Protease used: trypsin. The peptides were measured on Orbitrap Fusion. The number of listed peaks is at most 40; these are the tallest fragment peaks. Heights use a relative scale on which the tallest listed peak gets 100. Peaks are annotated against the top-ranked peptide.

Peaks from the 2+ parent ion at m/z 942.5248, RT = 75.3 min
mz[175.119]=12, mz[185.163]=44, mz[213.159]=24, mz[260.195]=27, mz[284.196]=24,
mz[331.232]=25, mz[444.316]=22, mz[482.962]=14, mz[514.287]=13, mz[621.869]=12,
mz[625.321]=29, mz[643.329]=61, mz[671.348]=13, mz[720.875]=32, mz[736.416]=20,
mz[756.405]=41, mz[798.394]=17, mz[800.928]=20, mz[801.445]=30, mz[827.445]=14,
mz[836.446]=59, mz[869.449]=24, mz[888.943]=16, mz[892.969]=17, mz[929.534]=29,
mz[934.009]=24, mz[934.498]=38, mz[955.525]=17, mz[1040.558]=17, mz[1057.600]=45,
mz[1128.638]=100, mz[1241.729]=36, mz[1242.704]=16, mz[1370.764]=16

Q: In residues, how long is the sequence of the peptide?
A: A total of 17 residues.

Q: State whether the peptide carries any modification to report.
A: None to report.

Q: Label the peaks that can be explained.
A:
185.163 → a2
213.159 → b2
260.195 → y2
284.196 → b3
331.232 → y3
444.316 → y4
514.287 → b5
625.321 → b6-H2O
643.329 → b6
720.875 → b13++
736.416 → y13++
756.405 → b7
800.928 → y14++
801.445 → y7
827.445 → b8
836.446 → y15++
929.534 → y8
934.009 → precursor-NH3++
1040.558 → y9-NH3
1057.600 → y9
1128.638 → y10
1241.729 → y11
1370.764 → y12

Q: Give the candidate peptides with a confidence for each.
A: VIAETEIAQKNNELAIK [confident]

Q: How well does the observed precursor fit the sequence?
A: Expected m/z 942.5255; deviation -0.7 ppm.

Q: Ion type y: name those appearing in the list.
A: y2, y3, y4, y7, y8, y9, y10, y11, y12, y13, y14 and y15.

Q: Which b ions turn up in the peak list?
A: b2, b3, b5, b6, b7, b8 and b13.